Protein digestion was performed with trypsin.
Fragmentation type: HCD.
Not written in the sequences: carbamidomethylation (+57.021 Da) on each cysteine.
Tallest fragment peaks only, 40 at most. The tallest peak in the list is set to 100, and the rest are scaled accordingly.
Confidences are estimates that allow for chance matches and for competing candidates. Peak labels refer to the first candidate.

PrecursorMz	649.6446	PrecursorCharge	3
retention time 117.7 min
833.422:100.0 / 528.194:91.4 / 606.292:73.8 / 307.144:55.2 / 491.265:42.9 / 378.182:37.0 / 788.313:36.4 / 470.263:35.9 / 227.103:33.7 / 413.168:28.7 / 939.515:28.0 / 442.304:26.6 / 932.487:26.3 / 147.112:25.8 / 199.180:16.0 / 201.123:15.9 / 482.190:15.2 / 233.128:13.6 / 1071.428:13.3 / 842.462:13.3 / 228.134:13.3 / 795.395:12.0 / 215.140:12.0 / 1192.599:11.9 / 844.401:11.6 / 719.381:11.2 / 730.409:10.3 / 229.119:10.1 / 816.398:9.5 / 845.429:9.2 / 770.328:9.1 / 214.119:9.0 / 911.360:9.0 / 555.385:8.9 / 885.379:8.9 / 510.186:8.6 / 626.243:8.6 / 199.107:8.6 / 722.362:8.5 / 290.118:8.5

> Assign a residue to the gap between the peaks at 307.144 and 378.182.
A gap of 71.038 fits alanine (A), residue mass 71.037.

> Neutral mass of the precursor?
The calculation (m/z − 1.00728) × 3 returns 1945.912 Da.

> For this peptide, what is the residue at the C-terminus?
Lysine, symbol K.

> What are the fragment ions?
mz,ion
147.112,y1
307.144,y2
378.182,y3
491.265,y4
606.292,y5
719.381,y6
833.422,y7
932.487,y8
1192.599,y10
228.134,b3
290.118,y2-NH3
816.398,y7-NH3
199.107,int(PE-CO)
201.123,int(LD-CO)
214.119,int(VN)
227.103,int(PE)
229.119,int(LD)
413.168,int(PEGE)
528.194,int(PEGED)

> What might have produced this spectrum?
* GGLPEGEDPYVNLDLACK: 99%

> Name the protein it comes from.
Uncharacterized protein (Bd2726, Q6MJP4, Bdellovibrio bacteriovorus), residues 689 to 706.